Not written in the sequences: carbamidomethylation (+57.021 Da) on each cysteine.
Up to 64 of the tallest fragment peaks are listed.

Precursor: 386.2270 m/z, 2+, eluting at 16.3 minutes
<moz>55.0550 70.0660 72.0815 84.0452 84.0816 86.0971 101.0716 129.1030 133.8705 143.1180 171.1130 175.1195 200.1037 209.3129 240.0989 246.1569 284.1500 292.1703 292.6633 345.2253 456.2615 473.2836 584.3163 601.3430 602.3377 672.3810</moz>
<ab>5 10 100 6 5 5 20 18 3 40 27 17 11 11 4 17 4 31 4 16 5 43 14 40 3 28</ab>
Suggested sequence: VAQQVAR (very high)
Mods: none
Monoisotopic mass: 770.4399 Da
Precursor error: -0.6 ppm
Explained intensity: 79%
Cleavages seen: 6 of 6
Neutral mass: 770.439 Da
Interpreted peaks: 72.0815 [imm V] | 84.0452 [imm Q-NH3] | 101.0716 [imm Q] | 143.1180 [a2] | 171.1130 [b2] | 175.1195 [y1] | 200.1037 [int AQ] | 246.1569 [y2] | 292.6633 [y5-NH3++] | 345.2253 [y3] | 456.2615 [y4-NH3] | 473.2836 [y4] | 584.3163 [y5-NH3] | 601.3430 [y5] | 672.3810 [y6]

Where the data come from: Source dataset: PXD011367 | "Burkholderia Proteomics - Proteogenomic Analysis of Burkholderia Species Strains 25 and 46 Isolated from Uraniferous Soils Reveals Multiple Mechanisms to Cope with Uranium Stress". The sample under study is from Burkholderia sp. H5.7(2011). Recorded for this sample: strain: SRS-46; genome: SAMN08567954; material: cells; treatment: untreated (no uranium); dose: 0 µM uranium; time: 1 day; medium: 4 M medium with 0.04% yeast extract. Proteins were cut into peptides with trypsin. Instrument: Q Exactive.